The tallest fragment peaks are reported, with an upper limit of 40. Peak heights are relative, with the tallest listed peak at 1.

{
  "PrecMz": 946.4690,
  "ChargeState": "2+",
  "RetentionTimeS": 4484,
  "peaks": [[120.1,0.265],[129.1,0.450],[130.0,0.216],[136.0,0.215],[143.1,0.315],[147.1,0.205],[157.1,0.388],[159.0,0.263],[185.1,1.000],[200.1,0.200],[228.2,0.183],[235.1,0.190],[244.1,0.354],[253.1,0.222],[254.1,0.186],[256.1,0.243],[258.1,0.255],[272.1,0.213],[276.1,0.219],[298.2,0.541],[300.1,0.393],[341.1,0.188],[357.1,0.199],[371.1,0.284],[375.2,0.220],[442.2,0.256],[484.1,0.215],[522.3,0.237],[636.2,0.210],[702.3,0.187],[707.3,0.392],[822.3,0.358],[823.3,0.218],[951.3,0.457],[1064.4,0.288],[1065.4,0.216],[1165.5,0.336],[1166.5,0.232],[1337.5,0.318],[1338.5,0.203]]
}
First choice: LALADAGDTLEDANFVEK
Probability: 99%
Modified residues: none; Monoisotopic mass: 1890.9211 Da; Explained intensity: 66%; Cleavages seen: 14 of 17; Residues whose order the peaks leave open: L1-A2, A4-D5, G7-D8
Assigned peaks:
mz,ion
147.1,y1
276.1,y2
375.2,y3
522.3,y4
636.2,y5
707.3,y6
822.3,y7
951.3,y8
1064.4,y9
1165.5,y10
1337.5,y12
185.1,b2
298.2,b3
484.1,b5
129.1,y1-H2O
258.1,y2-H2O
357.1,y3-H2O
157.1,a2
341.1,a4
120.1,imm. F
823.3,y7 iso1
1065.4,y9 iso1
1166.5,y10 iso1
1338.5,y12 iso1

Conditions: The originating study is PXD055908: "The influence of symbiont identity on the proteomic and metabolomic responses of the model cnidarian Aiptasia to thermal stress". The material is from Exaiptasia diaphana. Conditions of this sample: material: host tissue fraction (symbionts removed). Protein digestion was performed with trypsin. Spectra were acquired by HCD fragmentation; the instrument was Orbitrap Fusion Lumos. Expect fragment mass errors of up to 0.5 m/z.